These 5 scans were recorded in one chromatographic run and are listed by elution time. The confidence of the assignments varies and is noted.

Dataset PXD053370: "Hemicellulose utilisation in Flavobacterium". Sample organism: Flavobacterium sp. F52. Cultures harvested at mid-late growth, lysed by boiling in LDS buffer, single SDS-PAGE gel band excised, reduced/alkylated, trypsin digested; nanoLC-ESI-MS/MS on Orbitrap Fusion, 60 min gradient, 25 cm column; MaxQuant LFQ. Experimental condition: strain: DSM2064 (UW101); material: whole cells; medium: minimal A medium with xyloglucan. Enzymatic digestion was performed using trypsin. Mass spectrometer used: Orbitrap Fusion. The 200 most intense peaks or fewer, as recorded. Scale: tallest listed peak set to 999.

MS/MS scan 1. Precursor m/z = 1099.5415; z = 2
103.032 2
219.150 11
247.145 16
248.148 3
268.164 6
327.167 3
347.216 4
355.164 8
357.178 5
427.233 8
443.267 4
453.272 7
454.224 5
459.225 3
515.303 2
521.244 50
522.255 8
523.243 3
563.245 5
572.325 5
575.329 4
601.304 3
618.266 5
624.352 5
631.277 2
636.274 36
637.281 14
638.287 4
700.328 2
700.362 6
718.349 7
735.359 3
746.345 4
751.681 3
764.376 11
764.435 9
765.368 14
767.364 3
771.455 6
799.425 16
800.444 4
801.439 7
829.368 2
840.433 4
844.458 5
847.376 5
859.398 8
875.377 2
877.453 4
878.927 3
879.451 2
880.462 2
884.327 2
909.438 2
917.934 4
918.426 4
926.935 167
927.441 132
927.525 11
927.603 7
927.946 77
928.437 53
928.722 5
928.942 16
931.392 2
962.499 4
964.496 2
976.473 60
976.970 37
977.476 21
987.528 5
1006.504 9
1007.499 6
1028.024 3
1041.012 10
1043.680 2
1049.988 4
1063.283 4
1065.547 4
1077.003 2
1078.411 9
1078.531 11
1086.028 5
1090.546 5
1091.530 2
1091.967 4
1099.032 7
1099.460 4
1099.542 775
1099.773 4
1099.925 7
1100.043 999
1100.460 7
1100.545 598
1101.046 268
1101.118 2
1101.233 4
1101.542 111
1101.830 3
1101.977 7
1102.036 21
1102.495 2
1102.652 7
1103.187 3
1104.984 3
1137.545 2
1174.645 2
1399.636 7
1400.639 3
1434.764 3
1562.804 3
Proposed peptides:
* VFVPAGEVYTEEIKN(deam)SQMR: high
Molecular formula: C97H152N24O32S
Precursor mass error: -1.9 ppm
Matched intensity: 87%
Residues the ladder does not order: A5-E7, T10-E11, S16-R19
Peak labels:
- a2, 219.150
- b2, 247.145
- b2 M+1, 248.148
- VPA internal, 268.164
- AGEV internal, 357.178
- b4, 443.267
- y4, 521.244
- y5-H2O, 618.266
- y5, 636.274
- y5 M+1, 637.281
- y5 M+2, 638.287
- y11++, 700.328
- b7, 700.362
- y6-H2O, 746.345
- y6, 764.376
- b8, 799.425
- y7, 877.453
- y16-H2O++, 917.934
- y16++, 926.935
- y16++ M+1, 927.441
- y16++ M+2, 927.946
- b9, 962.499
- y17++, 976.473
- y17++ M+1, 976.970
- y17++ M+2, 977.476
- y8, 1006.504
- y8 M+1, 1007.499
- y18-H2O++, 1041.012
- y18++, 1049.988
- parent-H2O++, 1090.546
- parent++, 1099.542
- parent++ M+1, 1100.043
- parent++ M+2, 1100.545
- parent++ M+3, 1101.046
- y11, 1399.636
- y11 M+1, 1400.639
- b14, 1562.804

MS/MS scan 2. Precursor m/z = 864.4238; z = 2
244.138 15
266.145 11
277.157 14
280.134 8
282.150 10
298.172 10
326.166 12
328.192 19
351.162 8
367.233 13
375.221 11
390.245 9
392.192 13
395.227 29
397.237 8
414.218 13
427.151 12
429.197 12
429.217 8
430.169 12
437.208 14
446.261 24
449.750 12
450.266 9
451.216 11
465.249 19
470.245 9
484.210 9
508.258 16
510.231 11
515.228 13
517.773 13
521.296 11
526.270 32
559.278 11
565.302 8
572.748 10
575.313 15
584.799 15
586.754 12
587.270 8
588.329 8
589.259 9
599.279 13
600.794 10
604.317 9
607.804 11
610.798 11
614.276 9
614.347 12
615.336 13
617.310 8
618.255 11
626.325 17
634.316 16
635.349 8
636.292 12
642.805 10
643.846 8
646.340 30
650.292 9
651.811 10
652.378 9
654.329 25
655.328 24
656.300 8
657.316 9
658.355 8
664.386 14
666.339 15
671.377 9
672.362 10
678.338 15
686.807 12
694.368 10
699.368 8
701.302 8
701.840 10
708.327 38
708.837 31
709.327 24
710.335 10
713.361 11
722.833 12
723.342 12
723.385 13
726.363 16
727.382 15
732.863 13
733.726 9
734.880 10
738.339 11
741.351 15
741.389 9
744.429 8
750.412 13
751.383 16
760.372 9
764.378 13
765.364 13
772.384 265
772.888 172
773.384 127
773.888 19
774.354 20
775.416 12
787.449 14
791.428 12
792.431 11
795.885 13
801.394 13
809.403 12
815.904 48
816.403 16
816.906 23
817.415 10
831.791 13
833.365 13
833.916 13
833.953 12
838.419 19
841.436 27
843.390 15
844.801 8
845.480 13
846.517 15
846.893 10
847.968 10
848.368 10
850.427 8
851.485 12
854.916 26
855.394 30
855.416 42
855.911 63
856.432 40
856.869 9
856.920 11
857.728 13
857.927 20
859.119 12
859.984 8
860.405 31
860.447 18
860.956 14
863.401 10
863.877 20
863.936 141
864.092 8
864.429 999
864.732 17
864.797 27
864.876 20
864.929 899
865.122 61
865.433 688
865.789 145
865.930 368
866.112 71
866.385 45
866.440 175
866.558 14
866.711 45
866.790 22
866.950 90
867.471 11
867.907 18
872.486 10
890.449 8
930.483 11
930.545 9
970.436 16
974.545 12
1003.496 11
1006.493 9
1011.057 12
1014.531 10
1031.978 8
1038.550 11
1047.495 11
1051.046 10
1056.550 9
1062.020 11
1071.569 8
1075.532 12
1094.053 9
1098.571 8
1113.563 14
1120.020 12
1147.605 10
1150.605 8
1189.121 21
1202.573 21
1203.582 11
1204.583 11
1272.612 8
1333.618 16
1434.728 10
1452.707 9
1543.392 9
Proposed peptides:
* PSPLMQADEIAEAVEK: high
Molecular formula: C74H122N18O27S
Precursor mass error: -6.8 ppm
Matched intensity: 32%
Residues the ladder does not order: D8-I10, E15-K16
Peak labels:
- b3, 282.150
- a4, 367.233
- y3, 375.221
- b4, 395.227
- ADEI internal, 429.197
- SPLM internal, 429.217
- y4, 446.261
- PLMQ internal, 470.245
- b5-H2O, 508.258
- b5, 526.270
- y5, 575.313
- y6, 646.340
- b6, 654.329
- b7-NH3, 708.327
- b7-NH3 M+1, 709.327
- b7-NH3 M+2, 710.335
- y14++, 772.384
- y14++ M+1, 772.888
- y14++ M+2, 773.384
- y14++ M+3, 773.888
- y15++, 815.904
- y15++ M+1, 816.403
- y15++ M+2, 816.906
- y15++ M+3, 817.415
- parent-H2O++, 855.416
- parent-NH3++, 855.911
- parent++, 864.429
- y9, 1003.496
- y11, 1202.573
- y11 M+1, 1203.582
- y11 M+2, 1204.583
- y12, 1333.618
- b14, 1452.707

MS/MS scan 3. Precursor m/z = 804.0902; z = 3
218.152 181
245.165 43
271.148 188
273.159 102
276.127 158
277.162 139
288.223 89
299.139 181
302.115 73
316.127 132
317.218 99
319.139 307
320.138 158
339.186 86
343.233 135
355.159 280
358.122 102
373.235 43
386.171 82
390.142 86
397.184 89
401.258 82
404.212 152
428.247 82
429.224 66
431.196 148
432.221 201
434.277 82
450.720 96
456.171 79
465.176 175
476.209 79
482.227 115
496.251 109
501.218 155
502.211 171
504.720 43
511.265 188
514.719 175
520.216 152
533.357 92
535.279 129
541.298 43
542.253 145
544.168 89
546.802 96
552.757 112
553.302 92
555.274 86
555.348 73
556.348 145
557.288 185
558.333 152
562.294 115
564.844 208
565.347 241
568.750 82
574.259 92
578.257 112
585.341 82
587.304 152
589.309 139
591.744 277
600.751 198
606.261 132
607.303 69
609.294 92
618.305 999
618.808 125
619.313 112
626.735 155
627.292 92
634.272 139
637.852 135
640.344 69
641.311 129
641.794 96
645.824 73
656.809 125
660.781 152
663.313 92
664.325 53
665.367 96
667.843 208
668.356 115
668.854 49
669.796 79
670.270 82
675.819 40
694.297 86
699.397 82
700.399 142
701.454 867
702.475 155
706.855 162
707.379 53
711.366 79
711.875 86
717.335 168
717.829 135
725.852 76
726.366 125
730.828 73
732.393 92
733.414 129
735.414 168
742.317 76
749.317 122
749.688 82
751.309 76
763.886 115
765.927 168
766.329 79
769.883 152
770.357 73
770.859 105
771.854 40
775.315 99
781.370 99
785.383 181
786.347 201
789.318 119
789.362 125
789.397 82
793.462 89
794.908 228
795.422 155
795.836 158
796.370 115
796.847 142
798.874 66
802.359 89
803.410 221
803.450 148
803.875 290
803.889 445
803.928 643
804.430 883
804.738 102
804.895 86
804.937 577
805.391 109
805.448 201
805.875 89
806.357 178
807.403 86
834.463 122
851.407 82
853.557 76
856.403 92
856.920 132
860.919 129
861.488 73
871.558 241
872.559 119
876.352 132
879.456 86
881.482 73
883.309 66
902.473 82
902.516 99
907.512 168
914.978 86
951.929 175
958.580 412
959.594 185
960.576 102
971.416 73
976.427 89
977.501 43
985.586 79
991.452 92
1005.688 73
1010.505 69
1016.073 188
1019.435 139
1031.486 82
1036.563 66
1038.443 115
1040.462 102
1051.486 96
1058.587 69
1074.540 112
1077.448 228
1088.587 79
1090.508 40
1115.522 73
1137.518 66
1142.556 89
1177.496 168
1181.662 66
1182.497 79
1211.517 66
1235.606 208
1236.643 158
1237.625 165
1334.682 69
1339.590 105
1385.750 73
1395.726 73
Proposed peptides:
* DKPM(ox)DELSSYVGISGLGLTLGIK at M+1: medium
Peak labels:
- y3, 317.218
- b9-H2O++, 501.218
- y12-NH3++, 556.348
- y12++, 564.844
- y12++ M+1, 565.347
- b10++, 591.744
- b12-H2O++, 660.781
- b12++, 669.796
- y7, 701.454
- b13-H2O++, 717.335
- b7-CH4SO, 781.370
- b15-H2O++, 789.362
- y9-H2O, 853.557
- y9, 871.558
- y9 M+1, 872.559
- y10, 958.580
- b9, 1019.435
- b10, 1182.497

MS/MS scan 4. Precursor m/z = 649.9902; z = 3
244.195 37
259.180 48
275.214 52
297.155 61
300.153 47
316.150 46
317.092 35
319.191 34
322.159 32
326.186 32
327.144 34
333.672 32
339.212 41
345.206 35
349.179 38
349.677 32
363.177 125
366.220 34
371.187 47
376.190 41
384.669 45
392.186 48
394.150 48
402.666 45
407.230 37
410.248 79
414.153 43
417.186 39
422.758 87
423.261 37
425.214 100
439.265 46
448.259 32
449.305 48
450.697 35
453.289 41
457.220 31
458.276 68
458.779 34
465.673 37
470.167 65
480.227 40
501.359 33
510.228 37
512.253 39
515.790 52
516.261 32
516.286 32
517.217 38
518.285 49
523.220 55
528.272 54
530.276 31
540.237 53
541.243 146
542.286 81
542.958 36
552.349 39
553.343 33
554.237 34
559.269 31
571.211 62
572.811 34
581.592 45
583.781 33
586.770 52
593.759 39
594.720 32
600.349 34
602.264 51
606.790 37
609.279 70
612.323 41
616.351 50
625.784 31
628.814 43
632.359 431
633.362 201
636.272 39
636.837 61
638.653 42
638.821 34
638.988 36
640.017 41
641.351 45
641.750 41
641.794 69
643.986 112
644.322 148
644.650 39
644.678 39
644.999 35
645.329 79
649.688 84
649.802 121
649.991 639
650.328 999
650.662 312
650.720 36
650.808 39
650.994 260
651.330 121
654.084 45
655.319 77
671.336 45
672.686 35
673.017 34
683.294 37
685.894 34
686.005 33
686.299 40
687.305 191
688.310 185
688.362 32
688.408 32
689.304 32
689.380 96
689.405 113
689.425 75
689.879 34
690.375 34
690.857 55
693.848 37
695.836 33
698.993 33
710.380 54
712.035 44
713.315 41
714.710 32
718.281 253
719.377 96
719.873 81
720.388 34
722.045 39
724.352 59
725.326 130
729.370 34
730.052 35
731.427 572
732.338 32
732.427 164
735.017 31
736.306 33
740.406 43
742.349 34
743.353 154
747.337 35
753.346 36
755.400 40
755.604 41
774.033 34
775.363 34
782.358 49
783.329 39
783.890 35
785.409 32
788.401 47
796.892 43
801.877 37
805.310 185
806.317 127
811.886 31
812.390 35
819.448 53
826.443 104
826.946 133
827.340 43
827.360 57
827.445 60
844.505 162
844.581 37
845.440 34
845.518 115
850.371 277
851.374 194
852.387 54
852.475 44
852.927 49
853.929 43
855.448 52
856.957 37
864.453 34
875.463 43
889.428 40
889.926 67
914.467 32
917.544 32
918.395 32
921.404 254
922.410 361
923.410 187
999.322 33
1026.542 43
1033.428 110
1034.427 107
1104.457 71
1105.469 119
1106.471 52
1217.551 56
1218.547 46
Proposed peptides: no confident match

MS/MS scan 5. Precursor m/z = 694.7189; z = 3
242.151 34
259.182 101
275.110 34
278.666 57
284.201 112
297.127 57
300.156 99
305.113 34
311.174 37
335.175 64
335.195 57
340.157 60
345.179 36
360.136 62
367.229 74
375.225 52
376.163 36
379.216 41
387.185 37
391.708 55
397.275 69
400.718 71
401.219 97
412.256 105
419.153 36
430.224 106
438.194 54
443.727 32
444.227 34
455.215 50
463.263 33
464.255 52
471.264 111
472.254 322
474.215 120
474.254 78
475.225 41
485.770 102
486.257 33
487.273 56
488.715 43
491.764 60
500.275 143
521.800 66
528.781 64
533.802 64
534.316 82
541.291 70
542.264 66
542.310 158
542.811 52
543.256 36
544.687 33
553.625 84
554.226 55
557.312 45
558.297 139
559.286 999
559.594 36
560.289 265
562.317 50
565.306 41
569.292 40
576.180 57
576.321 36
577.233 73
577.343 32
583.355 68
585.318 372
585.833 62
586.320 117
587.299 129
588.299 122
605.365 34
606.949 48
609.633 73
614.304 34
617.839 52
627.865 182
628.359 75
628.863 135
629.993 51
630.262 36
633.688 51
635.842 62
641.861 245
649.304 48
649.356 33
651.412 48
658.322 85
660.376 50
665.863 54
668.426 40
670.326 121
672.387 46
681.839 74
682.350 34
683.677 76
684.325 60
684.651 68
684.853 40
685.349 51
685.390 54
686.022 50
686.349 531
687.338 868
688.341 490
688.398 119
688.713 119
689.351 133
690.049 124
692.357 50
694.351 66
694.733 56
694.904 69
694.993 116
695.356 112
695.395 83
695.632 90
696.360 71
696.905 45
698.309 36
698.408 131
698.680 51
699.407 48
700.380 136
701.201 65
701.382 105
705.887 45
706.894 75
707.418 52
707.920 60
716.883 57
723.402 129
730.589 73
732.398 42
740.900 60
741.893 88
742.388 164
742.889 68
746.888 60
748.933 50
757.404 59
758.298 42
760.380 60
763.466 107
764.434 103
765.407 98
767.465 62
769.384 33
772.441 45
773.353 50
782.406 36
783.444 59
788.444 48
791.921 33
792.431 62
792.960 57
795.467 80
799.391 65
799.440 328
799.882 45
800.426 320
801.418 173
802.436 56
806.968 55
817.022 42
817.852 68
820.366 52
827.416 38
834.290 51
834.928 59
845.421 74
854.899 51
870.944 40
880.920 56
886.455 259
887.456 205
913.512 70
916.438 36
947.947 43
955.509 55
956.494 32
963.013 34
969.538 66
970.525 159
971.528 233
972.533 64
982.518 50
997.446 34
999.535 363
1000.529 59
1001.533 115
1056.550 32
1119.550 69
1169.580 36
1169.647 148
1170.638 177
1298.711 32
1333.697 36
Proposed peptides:
* SKEELIGEIIGLLQSPAQ(deam)R: fairly high
Molecular formula: C91H156N24O31
Precursor mass error: -0.9 ppm
Matched intensity: 41%
Residues the ladder does not order: S1-E3, P16-R19
Peak labels:
- LQ internal, 242.151
- IGE internal, 300.156
- y6-H2O++, 335.175
- b3, 345.179
- KEE internal, 387.185
- y7-H2O++, 391.708
- y7++, 400.718
- GLLQ internal, 412.256
- b8++, 443.727
- b8++ M+1, 444.227
- y4, 472.254
- b4, 474.215
- y9++, 485.770
- b9-NH3++, 491.764
- b9++, 500.275
- y10-NH3++, 533.802
- y5-NH3, 542.264
- y10++, 542.310
- y10++ M+1, 542.811
- y5, 559.286
- y5 M+1, 560.289
- b5-H2O, 569.292
- b11-H2O++, 576.321
- b11++, 585.318
- b5, 587.299
- b12++, 641.861
- y6-NH3, 670.326
- a6, 672.387
- y6, 687.338
- y6 M+1, 688.341
- parent-H2O+++, 688.713
- y6 M+2, 689.351
- b13++, 698.408
- b6, 700.380
- b6 M+1, 701.382
- b7, 757.404
- y7-H2O, 782.406
- y7, 800.426
- b8, 886.455
- b8 M+1, 887.456
- y8, 913.512
- y9, 970.525
- b9-NH3, 982.518
- b9, 999.535
- b9 M+1, 1000.529
- b11, 1169.647